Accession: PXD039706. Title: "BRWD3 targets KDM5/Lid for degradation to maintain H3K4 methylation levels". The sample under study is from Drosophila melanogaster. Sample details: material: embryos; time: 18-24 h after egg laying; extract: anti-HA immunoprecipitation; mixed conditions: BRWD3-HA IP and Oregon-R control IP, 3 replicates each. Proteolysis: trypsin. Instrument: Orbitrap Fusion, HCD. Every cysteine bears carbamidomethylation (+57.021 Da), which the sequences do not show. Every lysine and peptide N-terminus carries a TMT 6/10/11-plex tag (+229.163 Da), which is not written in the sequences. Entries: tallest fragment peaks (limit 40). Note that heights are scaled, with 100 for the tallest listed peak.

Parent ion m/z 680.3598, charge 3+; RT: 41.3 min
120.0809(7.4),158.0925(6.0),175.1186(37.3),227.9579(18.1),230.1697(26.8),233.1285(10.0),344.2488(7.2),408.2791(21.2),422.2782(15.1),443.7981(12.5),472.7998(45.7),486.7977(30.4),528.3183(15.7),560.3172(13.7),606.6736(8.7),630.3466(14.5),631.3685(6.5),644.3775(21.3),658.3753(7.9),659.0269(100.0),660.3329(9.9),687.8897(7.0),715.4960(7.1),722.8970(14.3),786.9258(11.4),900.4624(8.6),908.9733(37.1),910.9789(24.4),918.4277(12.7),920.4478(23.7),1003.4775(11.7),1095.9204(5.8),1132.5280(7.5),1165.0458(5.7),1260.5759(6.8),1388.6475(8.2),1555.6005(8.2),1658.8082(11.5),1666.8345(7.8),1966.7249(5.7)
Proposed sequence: KQQEM[Oxidation]PYEQVER
ID confidence: 0.99
PTMs: oxidation on M5 | Formula: C82[13C]8H145N21[15N]2O28S | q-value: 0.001 | Protein match: Tiggrin (Tig, Q9VMD9) | Protein positions: 1381-1392 | Measured neutral mass: 2038.058 Da | Stretches of unproven order: K1-Q2, P6-Y7, E8-E11
Annotation: 175.1186 is y1 | 660.3329 is y5 | 920.4478 is y7 | 715.4960 is b2 | 422.2782 is b3++ | 486.7977 is b4++ | 560.3172 is b5++ | 158.0925 is y1-NH3 | 1132.5280 is y9-CH4SO | 1388.6475 is y11-CH4SO | 659.0269 is precursor-CH4SO+++ | 230.1697 is tag ion